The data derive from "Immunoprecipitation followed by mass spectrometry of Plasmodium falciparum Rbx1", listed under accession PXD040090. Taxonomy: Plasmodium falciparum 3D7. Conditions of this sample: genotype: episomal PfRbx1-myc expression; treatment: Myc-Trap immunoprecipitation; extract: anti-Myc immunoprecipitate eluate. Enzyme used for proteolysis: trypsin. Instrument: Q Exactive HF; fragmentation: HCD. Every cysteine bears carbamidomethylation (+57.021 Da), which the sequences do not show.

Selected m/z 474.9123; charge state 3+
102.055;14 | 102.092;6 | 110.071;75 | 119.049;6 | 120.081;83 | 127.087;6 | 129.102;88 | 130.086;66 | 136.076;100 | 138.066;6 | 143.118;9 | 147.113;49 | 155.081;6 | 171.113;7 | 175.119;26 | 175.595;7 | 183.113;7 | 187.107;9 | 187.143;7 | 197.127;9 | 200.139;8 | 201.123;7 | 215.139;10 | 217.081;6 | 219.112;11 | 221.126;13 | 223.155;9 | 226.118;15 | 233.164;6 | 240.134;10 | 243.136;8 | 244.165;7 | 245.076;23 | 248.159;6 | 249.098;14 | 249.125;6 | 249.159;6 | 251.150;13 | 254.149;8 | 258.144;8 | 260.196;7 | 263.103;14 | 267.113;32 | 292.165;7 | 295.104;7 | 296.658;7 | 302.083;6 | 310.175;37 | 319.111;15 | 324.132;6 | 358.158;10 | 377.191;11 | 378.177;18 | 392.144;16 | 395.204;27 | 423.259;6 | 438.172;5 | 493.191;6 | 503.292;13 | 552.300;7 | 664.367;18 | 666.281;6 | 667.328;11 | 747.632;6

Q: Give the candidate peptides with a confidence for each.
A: KEHITFDEIYK
Certainty: 99%

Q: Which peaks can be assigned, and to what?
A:
102.055: E immonium
110.071: H immonium
120.081: F immonium
129.102: y1-H2O
130.086: y1-NH3
136.076: Y immonium
147.113: y1
187.143: IT-CO internal
197.127: IT-H2O internal
215.139: IT internal
217.081: DE-CO internal
223.155: HI-CO internal
240.134: b2-H2O
243.136: EI internal
245.076: DE internal
249.125: TF internal
251.150: HI internal
258.144: b2
263.103: FD internal
292.165: y2-H2O
296.658: b5-NH3^2+
310.175: y2
358.158: DEI internal
377.191: b3-H2O
378.177: b3-NH3
392.144: FDE internal
395.204: b3
423.259: y3
493.191: TFDE internal
552.300: y4
667.328: y5

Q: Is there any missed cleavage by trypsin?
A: No cut occurred after K1, so the count is 1.

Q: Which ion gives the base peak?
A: What appears at m/z 136.076 is Y immonium, namely the immonium ion of tyrosine.